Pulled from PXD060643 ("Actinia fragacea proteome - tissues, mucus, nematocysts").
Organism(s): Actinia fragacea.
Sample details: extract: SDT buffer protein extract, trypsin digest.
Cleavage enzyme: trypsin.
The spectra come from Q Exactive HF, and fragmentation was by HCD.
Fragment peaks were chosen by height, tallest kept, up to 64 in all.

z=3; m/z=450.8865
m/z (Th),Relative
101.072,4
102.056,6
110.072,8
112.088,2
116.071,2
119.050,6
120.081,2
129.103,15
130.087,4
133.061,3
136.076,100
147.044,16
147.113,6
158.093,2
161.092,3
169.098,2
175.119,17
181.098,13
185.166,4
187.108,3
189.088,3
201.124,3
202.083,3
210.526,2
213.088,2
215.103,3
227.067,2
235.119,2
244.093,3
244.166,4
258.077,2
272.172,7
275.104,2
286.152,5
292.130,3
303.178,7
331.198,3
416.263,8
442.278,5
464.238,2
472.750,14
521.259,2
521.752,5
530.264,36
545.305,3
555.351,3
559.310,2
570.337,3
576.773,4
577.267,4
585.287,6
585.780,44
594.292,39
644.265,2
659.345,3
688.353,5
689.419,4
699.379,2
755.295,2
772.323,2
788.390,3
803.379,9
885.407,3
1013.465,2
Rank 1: YQDRENELQR 99%
Modifications: none
Calculated monoisotopic mass: 1349.6324 Da
Precursor error: +3.9 ppm
Share of listed intensity explained: 64%
Source protein: Major antigen-like (LOC116302483, A0A6P8IMP2)
Residues: 2560-2569
Neutral mass: 1349.638 Da
Residues whose order the peaks leave open: none
Annotation:
136.08	imm. Y
585.78	y9-NH3²⁺
594.29	y9²⁺
530.26	y8²⁺
175.12	y1
472.75	y7²⁺
416.26	y3
303.18	y2
585.29	y9-H2O²⁺
102.06	imm. E
521.75	y8-NH3²⁺
286.15	y2-NH3
101.07	imm. Q
244.09	int QD
659.35	y5
788.39	y6
545.31	y4
292.13	b2
275.10	b2-NH3
521.26	y8-H2O²⁺
158.09	y1-NH3
112.09	imm. R-NH3
464.24	y7-NH3²⁺